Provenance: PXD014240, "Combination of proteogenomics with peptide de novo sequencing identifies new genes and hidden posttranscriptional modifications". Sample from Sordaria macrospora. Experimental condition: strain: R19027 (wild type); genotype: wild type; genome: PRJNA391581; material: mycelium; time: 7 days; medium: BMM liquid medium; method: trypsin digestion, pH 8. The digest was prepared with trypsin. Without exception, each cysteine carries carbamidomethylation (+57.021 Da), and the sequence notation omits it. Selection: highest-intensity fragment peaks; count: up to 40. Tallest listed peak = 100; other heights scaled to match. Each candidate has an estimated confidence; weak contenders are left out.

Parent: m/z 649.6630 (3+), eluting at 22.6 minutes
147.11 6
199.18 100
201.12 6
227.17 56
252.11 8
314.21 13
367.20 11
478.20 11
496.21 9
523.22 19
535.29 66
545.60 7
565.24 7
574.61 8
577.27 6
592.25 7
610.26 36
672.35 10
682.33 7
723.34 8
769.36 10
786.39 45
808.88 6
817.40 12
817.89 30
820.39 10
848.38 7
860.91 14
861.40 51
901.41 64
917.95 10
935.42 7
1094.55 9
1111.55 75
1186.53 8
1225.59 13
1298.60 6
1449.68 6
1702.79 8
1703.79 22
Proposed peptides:
1) ILSPSSHNPIN[Deamidated]NHPAGYK [almost certain]
Mods: deamidation on N11; Elemental formula: C86H131N25O27; Calculated monoisotopic mass: 1945.9646 Da; Bond coverage: 11 of 17; Protein's organism: Sordaria macrospora; Observed mass: 1945.967 Da; Order taken from the database: P4-S5, S6-H7, P9-I10, P14-A15, G16-Y17
Fragment assignments:
147.11  y1 +K
367.20  y3 +GY
535.29  y5 +PA
672.35  y6 +H
786.39  y7 +N
901.41  y8 +N[Deamidated]
1111.55  y10 +PI
1225.59  y11 +N
1449.68  y13 +SH
860.91  y16++ +SPS
227.17  b2 +IL
314.21  b3 +S
769.36  y7-NH3
808.88  y15-NH3++
1702.79  y16-H2O
1703.79  y16-NH3
199.18  a2
201.12  internal LS
252.11  internal HN
523.22  internal PSSHN
577.27  internal PIN[Deamidated]NH